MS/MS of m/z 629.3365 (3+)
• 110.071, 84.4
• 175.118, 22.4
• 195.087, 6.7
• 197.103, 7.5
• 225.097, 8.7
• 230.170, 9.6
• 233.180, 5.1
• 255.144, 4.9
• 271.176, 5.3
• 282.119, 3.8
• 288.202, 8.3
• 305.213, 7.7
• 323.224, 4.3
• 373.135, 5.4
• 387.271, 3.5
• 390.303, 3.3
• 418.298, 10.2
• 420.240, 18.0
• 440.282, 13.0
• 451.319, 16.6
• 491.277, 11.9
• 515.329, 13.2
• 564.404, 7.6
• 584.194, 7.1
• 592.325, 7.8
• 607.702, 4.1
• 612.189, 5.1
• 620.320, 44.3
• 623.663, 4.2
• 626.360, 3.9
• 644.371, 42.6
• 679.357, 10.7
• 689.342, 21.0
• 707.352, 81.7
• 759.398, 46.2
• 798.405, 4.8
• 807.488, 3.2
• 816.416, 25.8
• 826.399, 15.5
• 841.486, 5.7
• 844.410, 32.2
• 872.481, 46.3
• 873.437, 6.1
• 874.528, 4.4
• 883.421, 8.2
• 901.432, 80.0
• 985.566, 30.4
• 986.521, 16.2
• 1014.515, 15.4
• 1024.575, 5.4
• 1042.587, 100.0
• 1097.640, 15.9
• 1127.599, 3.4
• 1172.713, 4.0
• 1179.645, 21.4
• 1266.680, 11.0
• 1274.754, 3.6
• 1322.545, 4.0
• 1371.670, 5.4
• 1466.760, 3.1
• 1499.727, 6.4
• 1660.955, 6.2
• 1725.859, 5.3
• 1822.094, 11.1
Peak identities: 175.118 y1 +R; 288.202 y2 +L; 387.271 y3 +V; 515.329 y4 +Q; 644.371 y5 +E; 759.398 y6 +D; 872.481 y7 +I; 985.566 y8 +L; 1042.587 y9 +G; 1179.645 y10 +H; 1266.680 y11 +S; 1466.760 y13 +AE; 420.240 b1 +(tmtpro)-D; 491.277 b2 +A; 620.320 b3 +E; 707.352 b4 +S; 844.410 b5 +H; 901.432 b6 +G; 1014.515 b7 +L; 1127.599 b8 +I; 1371.670 b10 +DE; 1499.727 b11 +Q; 271.176 y2-NH3; 626.360 y5-H2O; 1024.575 y9-H2O; 689.342 b4-H2O; 826.399 b5-H2O; 883.421 b6-H2O; 592.325 a3; 679.357 a4; 816.416 a5; 873.437 a6; 986.521 a7; 623.663 parent-NH3^3; 195.087 int(HG); 197.103 int(SH-CO); 225.097 int(SH); 282.119 int(SHG); 373.135 int(DEQ); 110.071 Imm-H; 305.213 tag ion
Best hit: (tmtpro)-DAESHGLIDEQVLR (firm, 99%)
PTMs: a TMTpro tag on the N-terminus
Calculated mass: 1884.9866 Da
Precursor mass error: +0.6 ppm
Matched intensity: 85%
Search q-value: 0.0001
Source protein: Dystonin (Dst, Q91ZU6)
Protein positions: 1607-1620
Taxon: Mus musculus
Neutral mass: 1884.988 Da
Stretches of unproven order: none

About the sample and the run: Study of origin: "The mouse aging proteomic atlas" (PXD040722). This one is from Mus musculus. Sample details: strain: C57BL/6J; genotype: wild type; mixed in run: ages 6, 15, 24 and 30 months. The enzyme used for digestion was trypsin. The mass spectrometer used for acquisition was Orbitrap Fusion Lumos.